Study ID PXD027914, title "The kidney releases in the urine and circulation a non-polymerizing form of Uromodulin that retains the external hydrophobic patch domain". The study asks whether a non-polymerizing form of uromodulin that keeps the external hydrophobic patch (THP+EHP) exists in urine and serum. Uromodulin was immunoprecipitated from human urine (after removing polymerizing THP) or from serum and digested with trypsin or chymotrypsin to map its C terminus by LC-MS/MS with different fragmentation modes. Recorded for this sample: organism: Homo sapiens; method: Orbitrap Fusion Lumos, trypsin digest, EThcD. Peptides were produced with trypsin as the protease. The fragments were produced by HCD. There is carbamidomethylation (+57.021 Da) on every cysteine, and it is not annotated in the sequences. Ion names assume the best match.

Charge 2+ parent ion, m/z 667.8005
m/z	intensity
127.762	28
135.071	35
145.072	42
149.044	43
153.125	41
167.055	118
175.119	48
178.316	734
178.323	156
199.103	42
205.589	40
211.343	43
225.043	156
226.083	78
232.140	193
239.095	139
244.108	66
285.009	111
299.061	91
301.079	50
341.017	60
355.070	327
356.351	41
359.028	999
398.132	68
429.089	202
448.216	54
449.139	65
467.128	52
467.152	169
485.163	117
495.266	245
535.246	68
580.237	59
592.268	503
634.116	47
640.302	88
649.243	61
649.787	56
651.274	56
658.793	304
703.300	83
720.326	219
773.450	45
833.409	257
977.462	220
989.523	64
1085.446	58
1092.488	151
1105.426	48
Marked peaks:
mz,ion
592.268,y6
658.793,parent-H2O 2+
833.409,y8
977.462,y10
720.326,y7
232.140,y2
1092.488,y11
485.163,b5-NH3
703.300,y7-NH3
226.083,b2-NH3
535.246,y5
398.132,b4-NH3
1085.446,b11-H2O
448.216,y4
175.119,y1
Possible identities: {"QNDGSLQGSTDGR": "99%"}
Mods: none; Elemental formula: C50H83N19O24; Calculated mass: 1333.5858 Da; Error: +0.5 ppm; Intensity explained: 34%; Order not shown by the fragments: Q1-N2, G4-S5, T10-D11